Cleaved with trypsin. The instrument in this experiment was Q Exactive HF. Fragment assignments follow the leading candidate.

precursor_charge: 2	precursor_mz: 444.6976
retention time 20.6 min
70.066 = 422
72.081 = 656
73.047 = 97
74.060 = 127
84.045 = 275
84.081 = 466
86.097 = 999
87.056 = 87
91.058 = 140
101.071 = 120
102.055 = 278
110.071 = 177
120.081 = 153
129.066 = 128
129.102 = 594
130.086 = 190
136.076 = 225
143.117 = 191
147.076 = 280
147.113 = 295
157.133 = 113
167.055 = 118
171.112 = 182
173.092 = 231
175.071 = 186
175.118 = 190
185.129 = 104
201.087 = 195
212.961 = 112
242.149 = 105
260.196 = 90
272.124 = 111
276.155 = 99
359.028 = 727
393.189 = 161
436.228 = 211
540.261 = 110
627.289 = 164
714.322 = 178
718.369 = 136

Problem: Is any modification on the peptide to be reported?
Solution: The answer is no.

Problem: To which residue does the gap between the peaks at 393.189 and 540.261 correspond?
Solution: Between the peaks lies a gap of 147.072, matching phenylalanine (F), for which the residue mass is 147.068.

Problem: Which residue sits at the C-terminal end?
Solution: Arginine, i.e. R.

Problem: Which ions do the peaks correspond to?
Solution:
mz,ion
175.118,y1
393.189,y3
540.261,y4
627.289,y5
714.322,y6
175.071,b2
147.076,a2
120.081,imm F

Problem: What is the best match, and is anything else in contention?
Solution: SSSSFMSR
Est. probability: 0.98

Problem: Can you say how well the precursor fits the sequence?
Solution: The mass error is -0.1 ppm, as the calculated m/z is 444.6976.